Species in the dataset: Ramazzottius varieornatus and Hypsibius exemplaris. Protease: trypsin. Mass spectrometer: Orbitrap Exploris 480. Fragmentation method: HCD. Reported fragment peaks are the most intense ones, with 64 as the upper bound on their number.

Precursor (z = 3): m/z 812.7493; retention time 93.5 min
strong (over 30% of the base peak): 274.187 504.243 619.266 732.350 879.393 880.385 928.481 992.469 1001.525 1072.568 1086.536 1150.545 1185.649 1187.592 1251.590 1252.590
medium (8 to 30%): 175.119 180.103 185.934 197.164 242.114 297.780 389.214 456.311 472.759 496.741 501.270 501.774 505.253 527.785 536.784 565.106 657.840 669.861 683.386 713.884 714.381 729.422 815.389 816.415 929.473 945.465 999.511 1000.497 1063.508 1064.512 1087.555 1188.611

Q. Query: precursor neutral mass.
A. Evaluating 3 × (m/z − 1.00728) gives 2435.226 Da.

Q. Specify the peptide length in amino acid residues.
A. 24 residues long.

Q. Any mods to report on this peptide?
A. Yes - oxidation on M18.

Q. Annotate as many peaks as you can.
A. y1 +R 175.119 | y2 +V 274.187 | y3 +D 389.214 | y4 +D 504.243 | y5 +D 619.266 | y6 +L 732.350 | y7 +M[Oxidation] 879.393 | y8 +L 992.469 | y8^2 496.741 | y9 +A 1063.508 | y10 +S 1150.545 | y11 +T 1251.590 | b4 456.311 | b7 +SGE 729.422 | b10^2 +SAG 472.759 | b11 +G 1001.525 | b11^2 501.270 | b12 +A 1072.568 | b12^2 536.784 | b13 +L 1185.649 | y7-CH4SO 815.389 | y9-CH4SO 999.511 | y10-CH4SO 1086.536 | y11-CH4SO 1187.592 | b12-H2O^2 527.785 | b16-H2O^2 713.884 | b16-NH3^2 714.381 | b11^2 M+1 501.774 | y11 M+1 1252.590

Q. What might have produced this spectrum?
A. KITISGESAGGALTSALM[Oxidation]LDDDVR, near certain

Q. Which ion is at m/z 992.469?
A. m/z: 992.469 | Ion: y8 | Description: the last 8 residues (LMLDDDVR), charge 1+

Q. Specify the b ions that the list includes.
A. b4, b7, b10, b11, b12 and b13.

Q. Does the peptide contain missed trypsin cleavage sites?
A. It contains 1, located after K1.

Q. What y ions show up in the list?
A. y1, y2, y3, y4, y5, y6, y7, y8, y9, y10 and y11.